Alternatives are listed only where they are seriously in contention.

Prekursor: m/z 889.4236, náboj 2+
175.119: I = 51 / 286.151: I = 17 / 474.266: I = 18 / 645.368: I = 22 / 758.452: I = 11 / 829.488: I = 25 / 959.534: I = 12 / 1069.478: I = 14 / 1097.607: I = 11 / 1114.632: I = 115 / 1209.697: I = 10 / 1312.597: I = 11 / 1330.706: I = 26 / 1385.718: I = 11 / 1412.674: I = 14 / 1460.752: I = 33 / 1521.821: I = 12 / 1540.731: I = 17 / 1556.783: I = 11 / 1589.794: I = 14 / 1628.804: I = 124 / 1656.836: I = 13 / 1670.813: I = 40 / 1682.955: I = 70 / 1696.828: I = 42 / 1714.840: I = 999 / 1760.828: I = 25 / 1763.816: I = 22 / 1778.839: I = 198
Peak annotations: 1114.632 (y10) | 175.119 (y1) | 1330.706 (y12) | 829.488 (y8) | 645.368 (y6) | 286.151 (y2-NH3) | 1069.478 (b9-CH4SO) | 758.452 (y7) | 1097.607 (y10-NH3) | 1312.597 (b12-CH4SO)
Peptide: [+42.0106]-M[+15.9949]EETDREAIATAVQR - high, 90%
Chemical formula: C71H120N22O29S
Calculated monoisotopic mass: 1776.8312 Da
Mass error: +0.8 ppm
Bonds covered: 6 of 14
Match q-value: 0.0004
Protein's organism: Python bivittatus
Order not fixed by the main ion series: M1-E3, T4-D5, R6-E7, A10-Q14

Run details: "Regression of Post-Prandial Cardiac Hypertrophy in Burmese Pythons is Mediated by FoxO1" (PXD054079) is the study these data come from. Source species: Python bivittatus. Experimental condition: material: heart ventricle tissue; mixed: pooled feeding timepoints (TMT multiplex). Protein digestion was performed with trypsin. Note that the instrument was Q Exactive HF-X. Note that fragments of known charge are reported as if singly charged.